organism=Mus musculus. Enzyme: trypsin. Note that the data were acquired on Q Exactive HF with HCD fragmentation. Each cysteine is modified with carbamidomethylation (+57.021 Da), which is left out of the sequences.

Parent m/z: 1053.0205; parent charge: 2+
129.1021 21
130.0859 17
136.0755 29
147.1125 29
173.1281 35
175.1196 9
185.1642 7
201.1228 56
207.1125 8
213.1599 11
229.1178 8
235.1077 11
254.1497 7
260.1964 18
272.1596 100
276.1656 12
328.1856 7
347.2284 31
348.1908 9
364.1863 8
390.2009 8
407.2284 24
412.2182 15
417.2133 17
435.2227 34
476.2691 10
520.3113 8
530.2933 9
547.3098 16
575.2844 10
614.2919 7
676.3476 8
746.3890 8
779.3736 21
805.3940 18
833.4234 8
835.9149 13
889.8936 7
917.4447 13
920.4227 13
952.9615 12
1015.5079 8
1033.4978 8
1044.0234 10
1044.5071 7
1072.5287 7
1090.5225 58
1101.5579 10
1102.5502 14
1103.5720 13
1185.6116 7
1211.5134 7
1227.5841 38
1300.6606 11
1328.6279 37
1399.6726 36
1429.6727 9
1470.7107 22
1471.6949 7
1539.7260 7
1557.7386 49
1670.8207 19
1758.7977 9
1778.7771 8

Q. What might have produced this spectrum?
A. SLAYLSAATHGLDEEAESLK
Match probability: 0.99

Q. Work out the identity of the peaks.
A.
* 129.1021 = y1-H2O
* 130.0859 = y1-NH3
* 136.0755 = immonium Y
* 147.1125 = y1
* 173.1281 = a2
* 201.1228 = b2
* 207.1125 = internal AY-CO
* 229.1178 = internal LD
* 235.1077 = internal AY
* 254.1497 = b3-H2O
* 260.1964 = y2
* 272.1596 = b3
* 347.2284 = y3
* 348.1908 = internal LAY
* 364.1863 = internal YLS
* 407.2284 = a4
* 417.2133 = b4-H2O
* 435.2227 = b4
* 476.2691 = y4
* 530.2933 = b5-H2O
* 547.3098 = y5
* 614.2919 = y11^2
* 676.3476 = y6
* 779.3736 = y15^2
* 805.3940 = y7
* 835.9149 = y16^2
* 917.4447 = y17^2
* 920.4227 = y8
* 952.9615 = y18^2
* 1015.5079 = b10
* 1033.4978 = y9
* 1044.0234 = parent-H2O^2
* 1044.5071 = parent-NH3^2
* 1072.5287 = b11
* 1090.5225 = y10
* 1185.6116 = b12
* 1227.5841 = y11
* 1300.6606 = b13
* 1328.6279 = y12
* 1399.6726 = y13
* 1429.6727 = b14
* 1470.7107 = y14
* 1539.7260 = y15-H2O
* 1557.7386 = y15
* 1670.8207 = y16
* 1758.7977 = b17

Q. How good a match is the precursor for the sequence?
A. Theory gives m/z 1053.0235; the error is then -2.8 ppm.